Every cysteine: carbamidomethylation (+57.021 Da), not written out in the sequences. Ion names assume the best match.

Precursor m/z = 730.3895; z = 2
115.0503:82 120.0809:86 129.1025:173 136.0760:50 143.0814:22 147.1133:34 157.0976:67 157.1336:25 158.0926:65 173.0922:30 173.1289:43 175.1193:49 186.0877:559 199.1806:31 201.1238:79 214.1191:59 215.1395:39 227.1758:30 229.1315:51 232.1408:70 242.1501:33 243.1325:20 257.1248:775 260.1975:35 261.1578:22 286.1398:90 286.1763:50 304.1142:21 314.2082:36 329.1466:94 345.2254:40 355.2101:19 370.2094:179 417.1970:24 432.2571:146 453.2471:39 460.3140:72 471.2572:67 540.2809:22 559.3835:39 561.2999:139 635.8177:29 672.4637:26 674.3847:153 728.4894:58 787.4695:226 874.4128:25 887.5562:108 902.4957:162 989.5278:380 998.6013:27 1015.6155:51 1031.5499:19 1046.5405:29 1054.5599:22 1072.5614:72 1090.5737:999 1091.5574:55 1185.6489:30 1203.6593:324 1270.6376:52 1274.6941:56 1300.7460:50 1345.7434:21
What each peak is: 175.1193: y1 +R | 232.1408: y2 +G | 345.2254: y3 +L | 432.2571: y4 +S | 561.2999: y5 +E | 674.3847: y6 +L | 787.4695: y7 +L | 902.4957: y8 +D | 989.5278: y9 +S | 1090.5737: y10 +T | 1203.6593: y11 +I | 1274.6941: y12 +A | 1345.7434: y13 +A | 115.0503: b1 +(carb)-A | 186.0877: b2 +A | 257.1248: b3 +A | 370.2094: b4 +I | 471.2572: b5 +T | 1072.5614: y10-H2O | 1185.6489: y11-H2O | 453.2471: b5-H2O | 540.2809: b6-H2O | 158.0926: a2 | 229.1315: a3 | 143.0814: int(AA) | 173.1289: int(SL-CO) | 199.1806: int(LL-CO) | 201.1238: int(SL) | 215.1395: int(IT) | 227.1758: int(LL) | 243.1325: int(LE) | 286.1763: int(AIT) | 304.1142: int(TSD) | 417.1970: int(ITSD)
Leading candidate: (carb)-AAAITSDLLESLGR - 0.90
Molecular formula: C61H106N18O23; Calculated mass: 1458.7678 Da; Matched intensity: 77%; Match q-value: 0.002; Observed mass: 1458.764 Da; Order taken from the database: none

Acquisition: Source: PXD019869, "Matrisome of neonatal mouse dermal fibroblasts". Source species: Mus musculus. Protease used: trypsin. The spectra were recorded on LTQ Orbitrap Velos.